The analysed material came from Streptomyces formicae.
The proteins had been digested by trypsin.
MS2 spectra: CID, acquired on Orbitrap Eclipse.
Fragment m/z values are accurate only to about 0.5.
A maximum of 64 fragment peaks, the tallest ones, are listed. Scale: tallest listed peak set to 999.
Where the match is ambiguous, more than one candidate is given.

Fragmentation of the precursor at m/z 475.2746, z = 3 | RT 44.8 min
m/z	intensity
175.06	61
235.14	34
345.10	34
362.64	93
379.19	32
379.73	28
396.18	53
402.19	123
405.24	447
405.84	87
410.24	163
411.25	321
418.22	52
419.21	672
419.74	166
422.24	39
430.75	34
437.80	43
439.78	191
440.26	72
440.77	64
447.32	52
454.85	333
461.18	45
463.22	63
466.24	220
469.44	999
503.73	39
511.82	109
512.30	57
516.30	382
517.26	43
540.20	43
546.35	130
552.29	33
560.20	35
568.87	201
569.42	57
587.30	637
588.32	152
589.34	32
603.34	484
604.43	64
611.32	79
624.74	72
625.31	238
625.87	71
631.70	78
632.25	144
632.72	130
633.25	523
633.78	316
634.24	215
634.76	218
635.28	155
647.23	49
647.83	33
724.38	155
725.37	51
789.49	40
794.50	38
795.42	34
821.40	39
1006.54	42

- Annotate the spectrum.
  - y1, 175.06
- y7^2+, 362.64
- y4, 402.19
- b6-18^2+, 410.24
- y8^2+, 411.25
- b1, 418.22
- b6^2+, 419.21
- y9^2+, 439.78
- a2, 447.32
- b7^2+, 454.85
- prec-18^3+, 469.44
- y11^2+, 503.73
- b8^2+, 511.82
- y5, 516.30
- y5 13C, 517.26
- b9^2+, 540.20
- b3, 546.35
- b10^2+, 568.87
- y6, 587.30
- y6 13C, 588.32
- b4, 603.34
- b4 13C, 604.43
- b11^2+, 625.31
- y7, 724.38
- y7 13C, 725.37
- y8, 821.40
- y11, 1006.54

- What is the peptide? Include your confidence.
  [TMTpro]-LGAGPHANGGLR, probability 99%

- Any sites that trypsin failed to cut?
  None were missed.

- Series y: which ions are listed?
  y1, y4, y5, y6, y7, y8, y9 and y11.

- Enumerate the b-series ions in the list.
  b1, b3, b4, b6, b7, b8, b9, b10 and b11.

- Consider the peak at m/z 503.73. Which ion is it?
  You are looking at y11^2+ at m/z 503.73, which corresponds to the last 11 residues (GAGPHANGGLR), charge 2+.